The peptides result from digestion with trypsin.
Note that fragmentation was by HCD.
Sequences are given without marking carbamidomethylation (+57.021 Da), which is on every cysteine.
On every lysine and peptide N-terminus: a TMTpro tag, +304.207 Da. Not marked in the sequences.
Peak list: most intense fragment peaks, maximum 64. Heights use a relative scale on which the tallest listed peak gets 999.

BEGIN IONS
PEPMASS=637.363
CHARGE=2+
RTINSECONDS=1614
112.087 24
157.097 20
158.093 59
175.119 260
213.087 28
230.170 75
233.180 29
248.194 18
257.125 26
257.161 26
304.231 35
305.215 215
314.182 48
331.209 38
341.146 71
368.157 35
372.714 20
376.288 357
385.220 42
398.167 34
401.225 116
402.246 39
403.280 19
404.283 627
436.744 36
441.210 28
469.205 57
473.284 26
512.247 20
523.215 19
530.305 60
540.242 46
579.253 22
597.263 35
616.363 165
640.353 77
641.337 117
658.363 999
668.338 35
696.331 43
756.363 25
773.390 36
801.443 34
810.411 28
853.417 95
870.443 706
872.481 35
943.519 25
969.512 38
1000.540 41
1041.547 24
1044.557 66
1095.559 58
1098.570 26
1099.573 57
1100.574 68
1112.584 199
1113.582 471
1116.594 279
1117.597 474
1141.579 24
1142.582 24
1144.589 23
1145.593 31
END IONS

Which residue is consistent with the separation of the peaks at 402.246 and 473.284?
Observed difference: 71.038. Matching residue: alanine (A). Residue mass: 71.037.

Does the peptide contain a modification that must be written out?
No modifications to list.

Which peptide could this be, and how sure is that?
- VPDQGAAGVR: 0.99

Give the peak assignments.
175.119 y1 +R, 331.209 y3 +GV, 402.246 y4 +A, 473.284 y5 +A, 530.305 y6 +G, 658.363 y7 +Q, 773.390 y8 +D, 870.443 y9 +P, 404.283 b1 +V, 616.363 b3 +PD, 801.443 b5 +QG, 872.481 b6 +A, 943.519 b7 +A, 1000.540 b8 +G, 158.093 y1-NH3, 257.161 y2-NH3, 314.182 y3-NH3, 385.220 y4-NH3, 641.337 y7-NH3, 756.363 y8-NH3, 853.417 y9-NH3, 376.288 a1, 157.097 internal-GV, 213.087 internal-PD, 257.125 internal-QGA, 341.146 internal-PDQ, 398.167 internal-PDQG, 469.205 internal-PDQGA, 540.242 internal-PDQGAA, 112.087 imm. R-NH3, 305.215 intact tag

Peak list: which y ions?
y1, y3, y4, y5, y6, y7, y8 and y9.

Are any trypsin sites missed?
No site was missed.

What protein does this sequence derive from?
Unconventional myosin-Ie (MYO1E, Q12965, Homo sapiens), residues 1020 to 1029.